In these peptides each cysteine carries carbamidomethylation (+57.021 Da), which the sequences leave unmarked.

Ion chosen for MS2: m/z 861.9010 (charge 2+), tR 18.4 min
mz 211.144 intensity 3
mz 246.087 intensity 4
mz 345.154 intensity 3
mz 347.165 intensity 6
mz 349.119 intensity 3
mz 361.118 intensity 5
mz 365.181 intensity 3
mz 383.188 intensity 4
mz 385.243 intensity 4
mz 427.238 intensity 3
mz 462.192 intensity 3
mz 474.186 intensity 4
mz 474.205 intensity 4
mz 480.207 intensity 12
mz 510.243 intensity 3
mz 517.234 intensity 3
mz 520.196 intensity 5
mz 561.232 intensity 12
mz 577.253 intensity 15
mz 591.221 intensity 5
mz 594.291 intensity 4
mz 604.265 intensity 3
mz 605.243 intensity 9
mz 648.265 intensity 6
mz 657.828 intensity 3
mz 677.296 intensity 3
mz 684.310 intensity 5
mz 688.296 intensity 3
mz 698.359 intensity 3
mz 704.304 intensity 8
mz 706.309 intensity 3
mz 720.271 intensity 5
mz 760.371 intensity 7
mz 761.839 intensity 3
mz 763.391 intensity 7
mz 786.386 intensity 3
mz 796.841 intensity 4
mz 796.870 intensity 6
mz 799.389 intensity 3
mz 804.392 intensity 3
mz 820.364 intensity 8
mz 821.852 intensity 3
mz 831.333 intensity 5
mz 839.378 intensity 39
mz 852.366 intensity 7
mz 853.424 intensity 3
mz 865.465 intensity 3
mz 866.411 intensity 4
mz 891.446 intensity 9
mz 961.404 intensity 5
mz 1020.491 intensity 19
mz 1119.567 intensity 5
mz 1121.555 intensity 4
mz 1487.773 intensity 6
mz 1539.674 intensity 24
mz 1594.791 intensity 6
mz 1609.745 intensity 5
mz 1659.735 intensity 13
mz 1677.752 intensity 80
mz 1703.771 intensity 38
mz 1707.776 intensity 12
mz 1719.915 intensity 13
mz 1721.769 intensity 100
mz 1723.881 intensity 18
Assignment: ALMNSSTVVTAWDGDR [90%]
Chemical formula: C72H115N21O26S
Theoretical neutral mass: 1721.8043 Da
Error: -9.8 ppm
Explained intensity: 6%
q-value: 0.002
Protein's organism: Akkermansia muciniphila
Observed mass: 1721.787 Da
Fragment annotation:
mz 211.144 intensity 3 <n/a>
mz 246.087 intensity 4 <n/a>
mz 345.154 intensity 3 <n/a>
mz 347.165 intensity 6 <y3>
mz 349.119 intensity 3 <n/a>
mz 361.118 intensity 5 <n/a>
mz 365.181 intensity 3 <n/a>
mz 383.188 intensity 4 <n/a>
mz 385.243 intensity 4 <n/a>
mz 427.238 intensity 3 <n/a>
mz 462.192 intensity 3 <y4>
mz 474.186 intensity 4 <n/a>
mz 474.205 intensity 4 <n/a>
mz 480.207 intensity 12 <n/a>
mz 510.243 intensity 3 <n/a>
mz 517.234 intensity 3 <b5>
mz 520.196 intensity 5 <n/a>
mz 561.232 intensity 12 <n/a>
mz 577.253 intensity 15 <n/a>
mz 591.221 intensity 5 <n/a>
mz 594.291 intensity 4 <n/a>
mz 604.265 intensity 3 <b6>
mz 605.243 intensity 9 <n/a>
mz 648.265 intensity 6 <y5>
mz 657.828 intensity 3 <n/a>
mz 677.296 intensity 3 <n/a>
mz 684.310 intensity 5 <n/a>
mz 688.296 intensity 3 <b7-NH3>
mz 698.359 intensity 3 <n/a>
mz 704.304 intensity 8 <n/a>
mz 706.309 intensity 3 <n/a>
mz 720.271 intensity 5 <n/a>
mz 760.371 intensity 7 <n/a>
mz 761.839 intensity 3 <n/a>
mz 763.391 intensity 7 <n/a>
mz 786.386 intensity 3 <b8-H2O>
mz 796.841 intensity 4 <n/a>
mz 796.870 intensity 6 <n/a>
mz 799.389 intensity 3 <n/a>
mz 804.392 intensity 3 <b8>
mz 820.364 intensity 8 <y7>
mz 821.852 intensity 3 <n/a>
mz 831.333 intensity 5 <n/a>
mz 839.378 intensity 39 <n/a>
mz 852.366 intensity 7 <n/a>
mz 853.424 intensity 3 <n/a>
mz 865.465 intensity 3 <n/a>
mz 866.411 intensity 4 <n/a>
mz 891.446 intensity 9 <n/a>
mz 961.404 intensity 5 <n/a>
mz 1020.491 intensity 19 <n/a>
mz 1119.567 intensity 5 <n/a>
mz 1121.555 intensity 4 <n/a>
mz 1487.773 intensity 6 <n/a>
mz 1539.674 intensity 24 <n/a>
mz 1594.791 intensity 6 <n/a>
mz 1609.745 intensity 5 <n/a>
mz 1659.735 intensity 13 <n/a>
mz 1677.752 intensity 80 <n/a>
mz 1703.771 intensity 38 <n/a>
mz 1707.776 intensity 12 <n/a>
mz 1719.915 intensity 13 <n/a>
mz 1721.769 intensity 100 <n/a>
mz 1723.881 intensity 18 <n/a>

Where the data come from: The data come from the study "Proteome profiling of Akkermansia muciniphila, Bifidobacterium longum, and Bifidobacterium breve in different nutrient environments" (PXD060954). The origin of the sample is Akkermansia muciniphila ATCC BAA-835. Sample conditions: strain: ATCC BAA-835; treatment: monoculture; medium: BHI base medium; material: cell pellet; time: 24 h. The enzyme used for digestion was trypsin. These spectra were measured on timsTOF Pro.